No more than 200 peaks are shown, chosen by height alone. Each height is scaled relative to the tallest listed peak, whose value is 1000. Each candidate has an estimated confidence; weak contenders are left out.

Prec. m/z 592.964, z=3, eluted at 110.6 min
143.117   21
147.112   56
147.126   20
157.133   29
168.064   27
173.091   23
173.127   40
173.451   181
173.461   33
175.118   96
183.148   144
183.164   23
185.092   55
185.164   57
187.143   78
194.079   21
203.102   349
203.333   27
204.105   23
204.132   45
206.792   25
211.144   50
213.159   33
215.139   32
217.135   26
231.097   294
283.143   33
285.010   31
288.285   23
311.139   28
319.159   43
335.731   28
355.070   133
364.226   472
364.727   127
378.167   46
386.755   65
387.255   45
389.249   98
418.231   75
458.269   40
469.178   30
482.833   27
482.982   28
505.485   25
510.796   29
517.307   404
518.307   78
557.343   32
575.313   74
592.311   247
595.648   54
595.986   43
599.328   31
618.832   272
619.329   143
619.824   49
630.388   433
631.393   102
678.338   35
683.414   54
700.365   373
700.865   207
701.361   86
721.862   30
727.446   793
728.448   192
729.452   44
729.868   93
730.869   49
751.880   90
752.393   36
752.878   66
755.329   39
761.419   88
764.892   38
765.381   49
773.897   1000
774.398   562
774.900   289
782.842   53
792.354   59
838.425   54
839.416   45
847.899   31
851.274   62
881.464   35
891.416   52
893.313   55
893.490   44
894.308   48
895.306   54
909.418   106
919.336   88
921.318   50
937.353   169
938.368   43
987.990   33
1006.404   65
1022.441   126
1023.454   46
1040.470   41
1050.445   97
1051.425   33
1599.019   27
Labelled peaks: {"175.118": "y1 +R", "389.249": "y3 +TL", "517.307": "y4 +Q", "630.388": "y5 +L", "727.446": "y6 +P", "364.226": "y6++", "575.313": "y10++", "618.832": "y11++ +S", "700.365": "y12++ +Y", "773.897": "y13++ +F", "838.425": "y14++ +E", "231.097": "b2 +TE", "378.167": "b3 +F", "937.353": "b8", "1050.445": "b9 +I", "764.892": "y13-H2O++", "765.381": "y13-NH3++", "919.336": "b8-H2O", "203.102": "a2", "1022.441": "a9", "183.148": "IP-CO internal", "187.143": "TI-CO internal", "211.144": "IP internal", "215.139": "TI internal", "283.143": "FY-CO internal", "311.139": "FY internal", "204.105": "a2 M+1", "364.727": "y6++ M+1", "518.307": "y4 M+1", "619.329": "y11++ M+1", "631.393": "y5 M+1", "700.865": "y12++ M+1", "701.361": "y12++ M+2", "728.448": "y6 M+1", "729.452": "y6 M+2", "774.398": "y13++ M+1", "774.900": "y13++ M+2"}
Rank 1: TEFYSEGTIPLQTLR plus a sodium ion in place of a proton (+21.982 Da), site not determined
Probability: 0.90
Observed mass: 1775.870 Da

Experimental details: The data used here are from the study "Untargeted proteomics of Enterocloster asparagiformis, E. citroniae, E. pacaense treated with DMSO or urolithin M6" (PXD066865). Conditions of this sample: material: cell lysate; treatment: vehicle (DMSO); time: 4 h. For digestion, trypsin was used. Data acquired on Orbitrap Fusion.